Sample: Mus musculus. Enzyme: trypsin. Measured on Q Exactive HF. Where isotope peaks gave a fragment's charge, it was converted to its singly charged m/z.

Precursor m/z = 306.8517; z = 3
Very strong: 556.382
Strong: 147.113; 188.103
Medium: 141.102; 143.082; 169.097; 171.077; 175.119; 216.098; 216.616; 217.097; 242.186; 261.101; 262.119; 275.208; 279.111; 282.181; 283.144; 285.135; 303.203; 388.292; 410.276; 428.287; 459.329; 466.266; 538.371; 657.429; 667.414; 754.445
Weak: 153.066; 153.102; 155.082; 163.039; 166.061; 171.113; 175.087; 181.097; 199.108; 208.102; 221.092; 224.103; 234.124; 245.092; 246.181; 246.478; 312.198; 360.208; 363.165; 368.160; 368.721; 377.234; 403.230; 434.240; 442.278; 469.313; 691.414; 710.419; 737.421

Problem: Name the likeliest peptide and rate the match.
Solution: FNTPALKK
Confidence: very strong, 99%
Other candidates: -

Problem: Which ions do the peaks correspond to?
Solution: {"141.102": "int. PA-CO", "147.113": "y_1", "169.097": "int. PA", "171.113": "int. TP-CO", "181.097": "int. TP-H2O", "188.103": "int. NT-CO", "199.108": "int. TP", "216.098": "int. NT", "234.124": "a_2", "242.186": "int. LK", "245.092": "b_2-NH3", "262.119": "b_2", "275.208": "y_2", "282.181": "int. PAL", "363.165": "b_3", "377.234": "y_7-H2O++", "388.292": "y_3", "410.276": "int. PALK", "459.329": "y_4", "556.382": "y_5", "657.429": "y_6", "754.445": "y_7-NH3"}